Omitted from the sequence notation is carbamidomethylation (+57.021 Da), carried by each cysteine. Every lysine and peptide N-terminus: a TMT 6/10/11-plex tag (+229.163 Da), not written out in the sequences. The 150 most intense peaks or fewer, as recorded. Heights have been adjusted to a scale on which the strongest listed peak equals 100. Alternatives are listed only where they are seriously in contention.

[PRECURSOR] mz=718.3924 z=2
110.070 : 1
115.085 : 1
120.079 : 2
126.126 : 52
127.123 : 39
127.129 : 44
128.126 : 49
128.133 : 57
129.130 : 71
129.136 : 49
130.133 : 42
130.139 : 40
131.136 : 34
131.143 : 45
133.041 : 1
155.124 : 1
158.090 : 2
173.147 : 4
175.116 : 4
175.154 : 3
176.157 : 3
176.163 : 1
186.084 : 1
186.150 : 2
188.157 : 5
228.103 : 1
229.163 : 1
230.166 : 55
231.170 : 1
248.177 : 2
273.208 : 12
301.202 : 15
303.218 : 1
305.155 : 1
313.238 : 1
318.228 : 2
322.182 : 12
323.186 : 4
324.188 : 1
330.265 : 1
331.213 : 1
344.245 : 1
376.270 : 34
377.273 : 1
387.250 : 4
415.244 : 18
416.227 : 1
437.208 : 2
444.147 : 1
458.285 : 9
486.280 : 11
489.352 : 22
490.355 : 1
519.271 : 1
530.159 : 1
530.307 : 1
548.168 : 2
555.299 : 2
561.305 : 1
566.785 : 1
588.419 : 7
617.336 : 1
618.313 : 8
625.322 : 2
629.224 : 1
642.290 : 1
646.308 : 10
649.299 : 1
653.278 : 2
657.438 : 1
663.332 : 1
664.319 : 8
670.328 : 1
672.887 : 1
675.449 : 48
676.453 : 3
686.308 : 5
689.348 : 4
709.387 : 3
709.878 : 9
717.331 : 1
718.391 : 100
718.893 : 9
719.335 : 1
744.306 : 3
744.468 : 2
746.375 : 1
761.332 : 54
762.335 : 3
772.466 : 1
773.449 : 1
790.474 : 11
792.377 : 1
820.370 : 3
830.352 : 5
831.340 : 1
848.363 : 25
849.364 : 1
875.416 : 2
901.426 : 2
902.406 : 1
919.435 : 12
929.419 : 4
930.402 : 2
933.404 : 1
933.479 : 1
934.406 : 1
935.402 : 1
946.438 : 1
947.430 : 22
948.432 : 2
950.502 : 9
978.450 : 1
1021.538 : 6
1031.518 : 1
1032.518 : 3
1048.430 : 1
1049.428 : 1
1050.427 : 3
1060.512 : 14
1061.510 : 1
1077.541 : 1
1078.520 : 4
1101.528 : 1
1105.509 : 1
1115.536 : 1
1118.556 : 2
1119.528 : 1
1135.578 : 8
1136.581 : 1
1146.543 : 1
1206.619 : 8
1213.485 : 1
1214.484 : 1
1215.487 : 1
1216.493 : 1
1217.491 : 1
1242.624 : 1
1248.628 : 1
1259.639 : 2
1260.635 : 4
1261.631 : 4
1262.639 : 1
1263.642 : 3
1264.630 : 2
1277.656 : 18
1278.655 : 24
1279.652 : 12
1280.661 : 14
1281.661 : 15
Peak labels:
376.27 y1 +K
489.35 y2 +I
588.42 y3 +V
675.45 y4 +S
790.47 y5 +N[Deamidated]
950.50 y6 +C
1021.54 y7 +A
1135.58 y8 +N
301.20 b1 +A
415.24 b2 +N
486.28 b3 +A
646.31 b4 +C
761.33 b5 +N[Deamidated]
848.36 b6 +S
947.43 b7 +V
1060.51 b8 +I
657.44 y4-18
772.47 y5-18
773.45 y5-17
933.48 y6-17
1118.56 y8-17
744.31 b5-17
830.35 b6-18
831.34 b6-17
929.42 b7-18
930.40 b7-17
273.21 a1
387.25 a2
458.29 a3
618.31 a4
820.37 a6
919.44 a7
1032.52 a8
709.39 precursor-18^2
709.88 precursor-17^2
718.39 precursor^2
158.09 internal-NA-28
186.08 internal-NA
133.04 imm(C(cam))
230.17 whole tag
126.13 tag reporter
127.12 tag reporter
127.13 tag reporter
128.13 tag reporter
128.13 tag reporter
129.13 tag reporter
129.14 tag reporter
130.13 tag reporter
130.14 tag reporter
131.14 tag reporter
131.14 tag reporter
231.17 whole tag isotope
377.27 y1 isotope
490.36 y2 isotope
676.45 y4 isotope
718.89 precursor^2 isotope
762.34 b5 isotope
849.36 b6 isotope
948.43 b7 isotope
1061.51 b8 isotope
1136.58 y8 isotope
ID: ANACN[Deamidated]SVIK
Est. probability: 99%
Formula: C55[13C]8H108N14[15N]2O19S
Theoretical neutral mass: 1434.7906 Da
Precursor mass error: -14.2 ppm
Source protein: Sarcoplasmic/endoplasmic reticulum calcium ATPase 2 (Atp2a2, O55143)
Organism: Mus musculus

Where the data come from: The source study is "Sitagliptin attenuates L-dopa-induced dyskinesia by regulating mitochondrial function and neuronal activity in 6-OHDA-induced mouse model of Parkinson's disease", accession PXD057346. Species: Mus musculus. Experimental condition: run type: fraction series; material: striatum; mixed conditions: vehicle + L-dopa and sitagliptin + L-dopa; fraction: fraction 01. Enzyme: trypsin. Acquisition: HCD on Orbitrap Exploris 240.